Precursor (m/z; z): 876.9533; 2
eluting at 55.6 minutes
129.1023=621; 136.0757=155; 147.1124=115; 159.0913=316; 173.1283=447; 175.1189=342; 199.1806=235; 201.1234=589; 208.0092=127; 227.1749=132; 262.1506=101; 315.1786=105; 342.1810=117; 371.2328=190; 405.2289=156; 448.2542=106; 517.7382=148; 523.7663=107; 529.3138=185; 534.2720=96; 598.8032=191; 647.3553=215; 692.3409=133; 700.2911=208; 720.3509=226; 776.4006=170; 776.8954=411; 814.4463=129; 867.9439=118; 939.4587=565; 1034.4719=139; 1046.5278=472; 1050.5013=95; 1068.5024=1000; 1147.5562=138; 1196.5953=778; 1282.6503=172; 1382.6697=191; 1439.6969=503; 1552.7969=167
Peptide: SLLGWKEYELEVMR
How sure: 99%
Modified residues: none; Precursor error: +0.2 ppm; Observed mass: 1751.892 Da
Marked peaks:
- 175.1189: y1
- 405.2289: y3
- 534.2720: y4
- 647.3553: y5
- 776.4006: y6
- 939.4587: y7
- 1068.5024: y8
- 1196.5953: y9
- 598.8032: y9 2+
- 1382.6697: y10
- 1439.6969: y11
- 720.3509: y11 2+
- 1552.7969: y12
- 776.8954: y12 2+
- 201.1234: b2
- 371.2328: b4
- 814.4463: b7
- 1050.5013: y8-H2O
- 173.1283: a2
- 867.9439: prec-H2O 2+
- 199.1806: internal LL-CO
- 227.1749: internal LL
- 136.0757: imm. Y
- 159.0913: imm. W

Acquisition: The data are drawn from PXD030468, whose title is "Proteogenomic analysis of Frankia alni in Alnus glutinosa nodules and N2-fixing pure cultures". Sample details: organism: Frankia alni; strain: ACN14a. Enzymatic digestion was performed using trypsin. For these measurements the instrument was Q Exactive HF.